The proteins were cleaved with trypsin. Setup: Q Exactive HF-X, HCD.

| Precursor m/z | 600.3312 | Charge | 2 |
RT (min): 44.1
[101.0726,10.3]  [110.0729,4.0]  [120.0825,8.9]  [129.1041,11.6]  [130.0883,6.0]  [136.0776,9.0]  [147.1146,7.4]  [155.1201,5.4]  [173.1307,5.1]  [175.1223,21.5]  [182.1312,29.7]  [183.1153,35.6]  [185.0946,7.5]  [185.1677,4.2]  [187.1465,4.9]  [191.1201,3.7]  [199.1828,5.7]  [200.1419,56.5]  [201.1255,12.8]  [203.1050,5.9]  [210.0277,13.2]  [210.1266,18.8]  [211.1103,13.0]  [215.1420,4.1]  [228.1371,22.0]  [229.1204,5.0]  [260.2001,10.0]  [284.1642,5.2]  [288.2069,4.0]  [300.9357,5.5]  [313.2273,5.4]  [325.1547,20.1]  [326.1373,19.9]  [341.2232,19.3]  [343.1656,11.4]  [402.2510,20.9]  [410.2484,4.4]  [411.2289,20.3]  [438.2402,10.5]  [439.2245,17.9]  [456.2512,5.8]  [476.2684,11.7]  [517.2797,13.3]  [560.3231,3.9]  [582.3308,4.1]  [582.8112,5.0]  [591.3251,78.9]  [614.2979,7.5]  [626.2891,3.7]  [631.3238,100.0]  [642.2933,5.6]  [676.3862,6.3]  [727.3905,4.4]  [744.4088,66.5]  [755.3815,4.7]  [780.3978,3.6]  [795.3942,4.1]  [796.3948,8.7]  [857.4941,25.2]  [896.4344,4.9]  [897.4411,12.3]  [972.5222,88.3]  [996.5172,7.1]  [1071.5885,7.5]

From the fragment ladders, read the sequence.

From precursor m/z 600.3312 and charge 2+, the neutral mass comes to 1198.648 Da.

The y series is read from the C-terminus and starts from water plus a proton (19.018):
y1 175.1223: +156.1045 = R
y2 288.2069: +113.0846 = L/I
y3 402.2510: +114.0441 = N
y4 517.2797: +115.0287 = D
y5 631.3238: +114.0441 = N
y6 744.4088: +113.0850 = L/I
y7 857.4941: +113.0853 = L/I
y8 972.5222: +115.0281 = D
y9 1071.5885: +99.0663 = V
Gap between the last y ion and the whole peptide (MH+): 128.07 = Q

Start at 1.007 (a proton) and follow the b series from the N-terminus:
b2 228.1371: +227.1298 = a gap that could be A + R, or L/I + N, or Q + V
b3 343.1656: +115.0285 = D
b4 456.2512: +113.0856 = L/I

The peptide comes out as QVDLINDNIR, calculated mass 1198.631 Da. The mass differences alone cannot distinguish L from I.

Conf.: 0.99
Ions assigned: {"631.3238": "y5", "972.5222": "y8", "591.3251": "prec-H2O++", "744.4088": "y6", "200.1419": "a2", "857.4941": "y7", "228.1371": "b2", "175.1223": "y1", "402.2510": "y3", "325.1547": "b3-H2O", "326.1373": "b3-NH3", "341.2232": "int(LIN)", "210.1266": "b2-H2O", "439.2245": "b4-NH3", "517.2797": "y4", "211.1103": "b2-NH3", "201.1255": "int(DL-CO)", "343.1656": "b3", "438.2402": "b4-H2O", "101.0726": "a1", "1071.5885": "y9", "614.2979": "y5-NH3", "456.2512": "b4", "229.1204": "int(DL)", "288.2069": "y2", "780.3978": "b7-H2O"}